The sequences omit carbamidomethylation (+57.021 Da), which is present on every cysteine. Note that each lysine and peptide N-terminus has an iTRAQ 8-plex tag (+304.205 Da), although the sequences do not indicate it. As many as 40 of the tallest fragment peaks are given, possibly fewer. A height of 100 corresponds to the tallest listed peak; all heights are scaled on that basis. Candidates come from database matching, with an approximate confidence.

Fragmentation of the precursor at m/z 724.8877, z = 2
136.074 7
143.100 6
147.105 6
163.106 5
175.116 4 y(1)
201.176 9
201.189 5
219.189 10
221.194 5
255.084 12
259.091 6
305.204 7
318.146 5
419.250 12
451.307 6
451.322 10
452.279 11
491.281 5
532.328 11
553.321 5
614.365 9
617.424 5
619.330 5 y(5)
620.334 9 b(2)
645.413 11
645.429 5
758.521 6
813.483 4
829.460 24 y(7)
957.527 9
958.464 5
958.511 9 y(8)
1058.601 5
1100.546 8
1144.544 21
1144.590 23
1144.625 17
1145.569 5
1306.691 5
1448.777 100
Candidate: WEPLLMAER - strong, 90%
Molecular formula: C59[13C]7H105N16[15N]O17S | Monoisotopic mass: 1447.7800 Da | Explained intensity: 12% | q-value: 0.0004 | Residues whose order the peaks leave open: P3-L4, L5-E8

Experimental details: Organism: Arachis hypogaea. Sample conditions: run type: fraction series; material: shell; extract: high-pH reversed-phase peptide fraction; itraq channels: mixed treatment conditions. Protein cleavage by trypsin. Analysis was carried out on TripleTOF 5600.